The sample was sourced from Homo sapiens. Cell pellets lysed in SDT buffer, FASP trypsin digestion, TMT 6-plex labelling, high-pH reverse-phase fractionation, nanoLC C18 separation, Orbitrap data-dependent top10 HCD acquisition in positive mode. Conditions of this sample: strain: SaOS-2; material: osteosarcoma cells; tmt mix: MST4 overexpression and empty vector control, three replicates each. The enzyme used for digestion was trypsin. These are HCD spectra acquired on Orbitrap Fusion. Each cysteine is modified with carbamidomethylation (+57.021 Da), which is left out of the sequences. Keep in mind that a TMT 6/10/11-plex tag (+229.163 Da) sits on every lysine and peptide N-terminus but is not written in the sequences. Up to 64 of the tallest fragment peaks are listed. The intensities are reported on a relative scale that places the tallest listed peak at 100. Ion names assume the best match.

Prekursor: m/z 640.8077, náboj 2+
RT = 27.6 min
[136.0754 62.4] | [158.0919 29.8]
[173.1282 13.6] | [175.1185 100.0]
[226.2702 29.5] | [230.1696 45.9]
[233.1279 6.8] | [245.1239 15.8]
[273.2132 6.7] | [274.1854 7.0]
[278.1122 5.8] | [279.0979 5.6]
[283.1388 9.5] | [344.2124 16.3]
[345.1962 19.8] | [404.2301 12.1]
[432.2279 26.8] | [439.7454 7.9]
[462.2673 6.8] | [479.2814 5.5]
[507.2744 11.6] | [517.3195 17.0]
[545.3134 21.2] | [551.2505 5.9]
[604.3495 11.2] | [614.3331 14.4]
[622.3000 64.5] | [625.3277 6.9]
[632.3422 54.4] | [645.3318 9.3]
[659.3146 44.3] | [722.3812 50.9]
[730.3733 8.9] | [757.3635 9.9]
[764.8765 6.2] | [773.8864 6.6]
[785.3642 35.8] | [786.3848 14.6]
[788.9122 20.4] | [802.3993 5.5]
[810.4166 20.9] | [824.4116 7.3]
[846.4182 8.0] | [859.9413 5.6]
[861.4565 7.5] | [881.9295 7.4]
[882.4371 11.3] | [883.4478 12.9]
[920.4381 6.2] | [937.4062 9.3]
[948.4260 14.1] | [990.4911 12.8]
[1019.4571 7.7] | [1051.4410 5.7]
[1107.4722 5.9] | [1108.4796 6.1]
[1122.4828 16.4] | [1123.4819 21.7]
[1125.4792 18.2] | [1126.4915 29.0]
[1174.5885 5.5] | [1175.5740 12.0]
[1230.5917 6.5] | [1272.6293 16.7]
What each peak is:
175.1185	y1 +R
659.3146	y5
937.4062	y7 +YD
344.2124	b1 +N
507.2744	b2 +Y
622.3000	b3 +D
785.3642	b4 +Y
948.4260	b5 +Y
1019.4571	b6 +A
158.0919	y1-NH3
245.1239	y2-NH3
479.2814	a2
920.4381	a5
136.0754	imm Y
230.1696	intact tag
Candidates:
1) NYDYYASR (99%)
Modifications: only the fixed ones
Elemental formula: C55[13C]4H82N13[15N]O18
Share of listed intensity explained: 42%
Backbone bonds with an ion: 7 of 7
Protein: 3'(2'),5'-bisphosphate nucleotidase 1 (BPNT1, O95861)
Position in protein: 290-297